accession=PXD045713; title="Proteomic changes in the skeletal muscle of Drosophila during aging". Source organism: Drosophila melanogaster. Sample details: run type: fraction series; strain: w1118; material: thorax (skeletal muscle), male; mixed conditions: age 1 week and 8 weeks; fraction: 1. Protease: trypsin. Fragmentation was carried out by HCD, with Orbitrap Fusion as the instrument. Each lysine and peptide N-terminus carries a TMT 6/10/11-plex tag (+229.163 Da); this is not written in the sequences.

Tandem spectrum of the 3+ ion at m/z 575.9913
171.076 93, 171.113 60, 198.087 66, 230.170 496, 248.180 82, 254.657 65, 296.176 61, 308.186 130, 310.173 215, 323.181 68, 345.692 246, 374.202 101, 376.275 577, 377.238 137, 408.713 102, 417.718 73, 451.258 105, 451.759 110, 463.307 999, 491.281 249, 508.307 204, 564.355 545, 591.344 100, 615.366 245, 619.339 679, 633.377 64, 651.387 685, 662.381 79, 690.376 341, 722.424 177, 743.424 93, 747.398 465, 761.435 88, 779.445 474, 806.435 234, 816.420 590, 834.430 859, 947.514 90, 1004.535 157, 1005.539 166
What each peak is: y2 = 463.307 | b6 = 834.430 | y4 = 651.387 | b3 = 619.339 | b6-H2O = 816.420 | y1 = 376.275 | y3 = 564.355 | whole tag = 230.170 | y6 = 779.445 | b5 = 747.398 | b4 = 690.376 | b2 = 491.281 | a6 = 806.435 | y5 = 722.424 | b8 iso1 = 1005.539 | b8 = 1004.535 | b1 = 377.238 | a3 = 591.344 | b7 = 947.514 | y6-H2O = 761.435 | a4 = 662.381 | y4-H2O = 633.377 | internal LG = 171.113
Match: FNQAGSLGASTSK (prob. 99%)
Mods: only the fixed ones
Theoretical neutral mass: 1724.9463 Da
Precursor error: +3.3 ppm
Bond coverage: 12 of 12
Species: Drosophila melanogaster
Order not shown by the fragments: none